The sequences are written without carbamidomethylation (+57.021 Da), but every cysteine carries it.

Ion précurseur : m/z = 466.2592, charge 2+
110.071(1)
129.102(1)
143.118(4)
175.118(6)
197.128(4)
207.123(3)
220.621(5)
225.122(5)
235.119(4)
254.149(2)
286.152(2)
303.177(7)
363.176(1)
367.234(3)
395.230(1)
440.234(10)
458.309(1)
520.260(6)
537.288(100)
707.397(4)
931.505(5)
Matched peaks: 175.118: y1; 303.177: y2; 440.234: y3; 537.288: y4; 707.397: y6; 225.122: b2; 395.230: b4; 286.152: y2-NH3; 520.260: y4-NH3; 197.128: a2; 254.149: a3; 367.234: a4; 931.505: prec; 207.123: internal PH-CO; 235.119: internal PH; 363.176: internal PHQ; 110.071: Imm-H
Candidate: [Gln->pyro-Glu]-QLGLPHQR
Chance of being right: 99%
Mods: cyclisation to pyroglutamate on the N-terminus | Formula: C41H66N14O11 | Monoisotopic mass: 930.5035 Da | Precursor mass error: +0.3 ppm | Cleavages seen: 5 of 7 | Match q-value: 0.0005 | Measured neutral mass: 930.504 Da | Residues the ladder does not order: Q1-L2, G3-L4

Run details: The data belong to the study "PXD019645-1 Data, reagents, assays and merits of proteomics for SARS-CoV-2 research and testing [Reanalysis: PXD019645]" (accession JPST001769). The protease used was trypsin. The data come from Orbitrap Fusion Lumos.